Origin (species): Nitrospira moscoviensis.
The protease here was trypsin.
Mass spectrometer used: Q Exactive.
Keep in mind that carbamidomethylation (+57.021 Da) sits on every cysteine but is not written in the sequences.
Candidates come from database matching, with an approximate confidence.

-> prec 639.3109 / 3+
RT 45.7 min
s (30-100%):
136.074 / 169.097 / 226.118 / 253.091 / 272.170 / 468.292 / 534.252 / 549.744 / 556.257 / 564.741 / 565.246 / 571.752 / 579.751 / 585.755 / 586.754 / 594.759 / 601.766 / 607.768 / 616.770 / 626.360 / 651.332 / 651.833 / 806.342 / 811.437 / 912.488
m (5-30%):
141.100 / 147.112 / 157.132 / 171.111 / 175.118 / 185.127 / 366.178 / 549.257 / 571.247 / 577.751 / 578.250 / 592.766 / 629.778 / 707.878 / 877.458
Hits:
* HDIYYNPTTGQSAPVPR | confident
Modifications: none
Chemical formula: C85H126N24O27
Calculated mass: 1914.9224 Da
Error: -6.0 ppm
Matched intensity: 23%
Backbone bonds with an ion: 9 of 16
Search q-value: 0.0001
Protein's organism: Nitrospira moscoviensis
Residues whose order the peaks leave open: H1-D2, Y4-N6, P7-T8, G10-Q11, S12-A13, P14-V15
Fragment annotation: 136.074: imm. Y, 175.118: y1, 253.091: b2, 272.170: y2, 366.178: b3, 468.292: y4, 626.360: y6, 806.342: b6, 811.437: y8, 912.488: y9